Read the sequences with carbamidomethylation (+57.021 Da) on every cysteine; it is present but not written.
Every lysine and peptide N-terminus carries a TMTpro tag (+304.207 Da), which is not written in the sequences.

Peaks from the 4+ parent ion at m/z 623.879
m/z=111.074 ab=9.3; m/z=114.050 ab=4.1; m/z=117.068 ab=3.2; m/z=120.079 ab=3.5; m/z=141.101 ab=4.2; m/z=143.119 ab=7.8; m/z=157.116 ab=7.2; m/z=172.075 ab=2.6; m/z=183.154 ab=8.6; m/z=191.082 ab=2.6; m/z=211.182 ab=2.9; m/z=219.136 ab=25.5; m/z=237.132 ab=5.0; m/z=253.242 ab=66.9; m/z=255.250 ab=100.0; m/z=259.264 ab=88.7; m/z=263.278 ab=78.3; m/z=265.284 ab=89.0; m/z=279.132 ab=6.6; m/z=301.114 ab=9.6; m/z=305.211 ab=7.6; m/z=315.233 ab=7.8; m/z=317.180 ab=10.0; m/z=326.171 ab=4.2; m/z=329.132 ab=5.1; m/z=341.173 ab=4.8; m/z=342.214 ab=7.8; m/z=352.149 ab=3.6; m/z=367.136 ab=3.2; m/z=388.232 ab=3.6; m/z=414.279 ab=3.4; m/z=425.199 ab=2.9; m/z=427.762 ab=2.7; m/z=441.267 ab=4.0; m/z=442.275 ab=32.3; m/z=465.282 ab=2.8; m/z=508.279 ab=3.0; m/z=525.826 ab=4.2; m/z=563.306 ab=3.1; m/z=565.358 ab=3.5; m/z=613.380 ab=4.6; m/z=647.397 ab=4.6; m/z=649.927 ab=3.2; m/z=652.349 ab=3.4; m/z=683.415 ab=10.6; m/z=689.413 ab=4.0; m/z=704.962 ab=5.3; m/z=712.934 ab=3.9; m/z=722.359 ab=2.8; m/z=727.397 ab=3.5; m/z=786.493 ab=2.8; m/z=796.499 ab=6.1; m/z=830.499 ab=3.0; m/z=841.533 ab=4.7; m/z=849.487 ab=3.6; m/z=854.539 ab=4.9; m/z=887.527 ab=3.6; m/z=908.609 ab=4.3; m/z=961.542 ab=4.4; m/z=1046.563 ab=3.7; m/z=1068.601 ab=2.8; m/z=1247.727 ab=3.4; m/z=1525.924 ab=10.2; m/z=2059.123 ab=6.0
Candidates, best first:
1) HLAGLGLTEAIDKNK [0.90]
Modified residues: only the fixed ones; Precursor neutral mass: 2491.487 Da
Annotated peaks: 342.21: b4^2; 414.28: a1; 442.28: b1; 565.36: y2; 613.38: y5^2; 683.42: b4; 796.50: b5

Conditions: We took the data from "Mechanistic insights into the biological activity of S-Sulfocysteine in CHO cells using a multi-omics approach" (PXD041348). The sample derives from Cricetulus griseus. Recorded for this sample: run type: fraction series; strain: CHO-K1 GS; material: cells; extract: tryptic peptides, high pH reversed-phase fraction; fraction: fraction 3. Proteins were cut into peptides with trypsin. Acquired on timsTOF Pro.